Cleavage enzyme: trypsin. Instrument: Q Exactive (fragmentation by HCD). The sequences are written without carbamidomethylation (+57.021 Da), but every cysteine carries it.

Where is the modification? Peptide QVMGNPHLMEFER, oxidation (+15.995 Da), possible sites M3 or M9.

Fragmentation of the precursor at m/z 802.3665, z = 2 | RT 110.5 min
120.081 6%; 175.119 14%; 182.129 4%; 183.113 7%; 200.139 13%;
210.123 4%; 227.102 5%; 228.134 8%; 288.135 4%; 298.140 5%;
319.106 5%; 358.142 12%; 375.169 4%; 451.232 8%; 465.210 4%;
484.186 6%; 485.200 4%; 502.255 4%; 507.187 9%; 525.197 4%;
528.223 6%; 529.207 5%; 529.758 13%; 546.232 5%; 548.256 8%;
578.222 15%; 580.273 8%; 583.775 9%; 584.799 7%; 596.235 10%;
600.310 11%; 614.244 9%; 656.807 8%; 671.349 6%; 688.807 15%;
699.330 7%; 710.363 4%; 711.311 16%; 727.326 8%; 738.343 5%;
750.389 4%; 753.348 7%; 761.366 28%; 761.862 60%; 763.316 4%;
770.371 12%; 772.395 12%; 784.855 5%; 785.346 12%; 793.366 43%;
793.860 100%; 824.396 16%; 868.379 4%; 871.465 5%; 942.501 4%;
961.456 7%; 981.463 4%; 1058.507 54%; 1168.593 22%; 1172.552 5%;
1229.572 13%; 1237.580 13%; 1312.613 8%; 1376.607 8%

M3 bears the modification, and the peptide is QVM(ox)GNPHLMEFER. What is seen for y5 at 711.311, y6 at 824.396 and y8 at 1058.507 fits M3 and does not fit M9.

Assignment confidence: fairly confident, 90%
Fragment matches:
| m/z | ion |
|---|---|
| 120.08 | imm F |
| 175.12 | y1 |
| 200.14 | a2 |
| 210.12 | b2-H2O |
| 228.13 | b2 |
| 319.11 | internal M(ox)GN |
| 358.14 | b3-NH3 |
| 375.17 | b3 |
| 451.23 | y3 |
| 528.22 | b5-H2O |
| 529.21 | b5-NH3 |
| 529.76 | y8++ |
| 546.23 | b5 |
| 580.27 | y4 |
| 656.81 | y11-CH4SO++ |
| 688.81 | y11++ |
| 711.31 | y5 |
| 738.34 | y12++ |
| 763.32 | b7-NH3 |
| 770.37 | precursor-CH4SO++ |
| 793.37 | precursor-H2O++ |
| 793.86 | precursor-NH3++ |
| 824.40 | y6 |
| 961.46 | y7 |
| 1058.51 | y8 |
| 1172.55 | y9 |
| 1229.57 | y10 |
| 1312.61 | y11-CH4SO |
| 1376.61 | y11 |